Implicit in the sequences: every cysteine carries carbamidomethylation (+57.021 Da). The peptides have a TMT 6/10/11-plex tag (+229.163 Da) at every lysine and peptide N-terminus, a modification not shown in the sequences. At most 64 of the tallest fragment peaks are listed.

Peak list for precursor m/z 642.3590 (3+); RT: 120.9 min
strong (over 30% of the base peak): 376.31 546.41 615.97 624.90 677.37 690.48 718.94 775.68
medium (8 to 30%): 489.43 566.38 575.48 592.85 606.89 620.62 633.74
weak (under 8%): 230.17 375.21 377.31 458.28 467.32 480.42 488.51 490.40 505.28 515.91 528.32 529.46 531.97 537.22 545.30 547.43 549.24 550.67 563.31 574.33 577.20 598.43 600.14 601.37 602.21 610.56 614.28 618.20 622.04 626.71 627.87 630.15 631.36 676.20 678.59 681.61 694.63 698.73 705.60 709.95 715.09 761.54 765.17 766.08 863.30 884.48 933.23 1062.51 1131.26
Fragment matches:
y1	376.31
y2	489.43
y3	546.41
y4	677.37
y10++	633.74
b7++	467.32
b8	1062.51
b8++	531.97
b9++	575.48
b10++	624.90
b11++	690.48
b12++	718.94
b13++	775.68
b9-H2O++	566.38
b10-H2O++	615.97
y1 M+1	377.31
y2 M+1	490.40
y3 M+1	547.43
Sequences that fit:
1. ISETSSVESVMGIK	secure
Calculated mass: 1924.0593 Da
Error: -2.1 ppm
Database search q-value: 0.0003
Neutral mass: 1924.055 Da

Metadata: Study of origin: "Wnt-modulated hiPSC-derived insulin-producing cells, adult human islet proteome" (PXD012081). The sample derives from Homo sapiens. Experimental condition: run type: fraction series; material: hiPSC-derived pancreatic endocrine cells and adult pancreatic islets (mixed in TMT pool); extract: basic pH reversed-phase peptide fraction. Protease used: trypsin. Data were collected with CID fragmentation on Orbitrap Fusion. Fragment m/z values are accurate only to about 0.5.